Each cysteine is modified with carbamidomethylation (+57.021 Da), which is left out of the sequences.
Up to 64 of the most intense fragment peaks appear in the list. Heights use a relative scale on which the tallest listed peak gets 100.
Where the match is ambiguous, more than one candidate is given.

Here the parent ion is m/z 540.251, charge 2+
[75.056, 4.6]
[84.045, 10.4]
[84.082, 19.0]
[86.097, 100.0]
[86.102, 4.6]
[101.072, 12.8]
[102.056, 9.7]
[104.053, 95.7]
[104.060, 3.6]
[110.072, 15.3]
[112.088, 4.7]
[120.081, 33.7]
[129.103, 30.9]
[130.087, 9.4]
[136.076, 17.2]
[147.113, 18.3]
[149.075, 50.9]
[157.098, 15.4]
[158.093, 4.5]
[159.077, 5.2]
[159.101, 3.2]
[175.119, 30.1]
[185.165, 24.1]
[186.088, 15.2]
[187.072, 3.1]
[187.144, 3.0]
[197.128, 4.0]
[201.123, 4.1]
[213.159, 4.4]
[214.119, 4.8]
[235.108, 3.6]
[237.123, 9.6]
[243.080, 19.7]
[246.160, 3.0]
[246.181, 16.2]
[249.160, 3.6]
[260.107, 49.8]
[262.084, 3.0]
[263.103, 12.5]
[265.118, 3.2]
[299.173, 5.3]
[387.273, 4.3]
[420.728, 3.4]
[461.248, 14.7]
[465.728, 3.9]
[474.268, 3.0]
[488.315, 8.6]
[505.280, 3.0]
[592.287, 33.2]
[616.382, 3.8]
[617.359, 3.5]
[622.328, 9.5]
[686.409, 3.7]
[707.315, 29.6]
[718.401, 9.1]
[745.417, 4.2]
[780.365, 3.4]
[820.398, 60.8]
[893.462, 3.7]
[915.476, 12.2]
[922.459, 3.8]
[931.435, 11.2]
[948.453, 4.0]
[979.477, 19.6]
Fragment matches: 84.045 (Imm-Q-NH3); 86.097 (Imm-L/I); 101.072 (Imm-Q); 104.053 (Imm-M); 112.088 (Imm-R-NH3); 158.093 (y1-NH3); 175.119 (y1); 186.088 (int. AN); 243.080 (b2-NH3); 260.107 (b2); 461.248 (y4); 465.728 (y8-H2O++); 592.287 (y5); 707.315 (y6); 820.398 (y7); 931.435 (y8-NH3); 948.453 (y8)
Call: MQLDMANTR
Estimated probability: 99%
Matched intensity: 53%
Bond coverage: 6 of 8
Protein's organism: Paracoccus denitrificans
Precursor neutral mass: 1078.487 Da
Order not shown by the fragments: A6-T8

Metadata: The sample was obtained from Paracoccus denitrificans PD1222. Sample conditions: strain: PD1222; material: cells; time: mid-exponential phase; extract: SDS lysate, tryptic peptides (SP3). Proteolytic enzyme: trypsin. Run on Q Exactive.